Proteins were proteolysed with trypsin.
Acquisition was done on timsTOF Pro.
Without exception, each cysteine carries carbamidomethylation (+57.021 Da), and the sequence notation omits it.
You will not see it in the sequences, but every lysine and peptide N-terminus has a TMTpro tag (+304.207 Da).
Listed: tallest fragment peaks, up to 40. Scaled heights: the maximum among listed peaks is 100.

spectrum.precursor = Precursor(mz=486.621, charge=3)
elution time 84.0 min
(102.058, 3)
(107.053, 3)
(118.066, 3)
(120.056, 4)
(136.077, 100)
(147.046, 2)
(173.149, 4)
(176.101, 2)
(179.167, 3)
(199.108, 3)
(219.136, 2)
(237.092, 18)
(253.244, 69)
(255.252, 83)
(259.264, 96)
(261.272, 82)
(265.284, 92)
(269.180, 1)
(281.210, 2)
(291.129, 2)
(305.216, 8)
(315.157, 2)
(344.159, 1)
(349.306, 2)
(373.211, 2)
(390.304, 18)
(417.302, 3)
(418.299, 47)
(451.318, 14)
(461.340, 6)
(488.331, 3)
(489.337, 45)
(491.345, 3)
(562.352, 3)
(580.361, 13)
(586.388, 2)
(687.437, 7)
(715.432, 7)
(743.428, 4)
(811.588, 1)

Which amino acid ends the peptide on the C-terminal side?
Residue: lysine (K).

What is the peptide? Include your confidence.
LAPEYEK
Certainty: very high

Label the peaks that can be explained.
136.077	immonium Y
418.299	b1
489.337	b2
390.304	a1
451.318	y1
580.361	y2
305.216	intact tag
687.437	a4
715.432	b4
461.340	a2
743.428	y3
562.352	y2-H2O
586.388	b3